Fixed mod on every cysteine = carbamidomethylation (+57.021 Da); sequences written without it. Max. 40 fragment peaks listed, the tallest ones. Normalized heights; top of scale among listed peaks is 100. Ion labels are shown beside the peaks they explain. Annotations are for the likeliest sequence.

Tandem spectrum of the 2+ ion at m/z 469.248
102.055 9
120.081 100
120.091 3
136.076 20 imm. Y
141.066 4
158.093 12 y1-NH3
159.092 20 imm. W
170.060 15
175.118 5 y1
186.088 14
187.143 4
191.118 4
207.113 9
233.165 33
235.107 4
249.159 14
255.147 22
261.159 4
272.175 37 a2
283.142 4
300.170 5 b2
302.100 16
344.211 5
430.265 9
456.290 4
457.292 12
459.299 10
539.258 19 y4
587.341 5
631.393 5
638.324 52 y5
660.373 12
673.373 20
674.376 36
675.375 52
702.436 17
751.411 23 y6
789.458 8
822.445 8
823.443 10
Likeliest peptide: WIVNYSR 50% or WLVNYSR 50%

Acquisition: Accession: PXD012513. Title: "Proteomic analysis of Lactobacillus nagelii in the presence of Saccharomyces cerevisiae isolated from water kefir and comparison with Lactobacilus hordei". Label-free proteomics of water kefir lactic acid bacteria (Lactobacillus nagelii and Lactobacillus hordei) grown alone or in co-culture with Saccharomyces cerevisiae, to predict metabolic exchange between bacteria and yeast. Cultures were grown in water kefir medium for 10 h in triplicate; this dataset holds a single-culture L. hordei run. The sample: organism: Liquorilactobacillus hordei; strain: TMW 1.1822; material: whole culture cells; treatment: none (single culture); time: 10 hour; medium: water kefir medium. Cleavage enzyme: trypsin. Spectra were acquired by HCD fragmentation; the instrument was Q Exactive HF.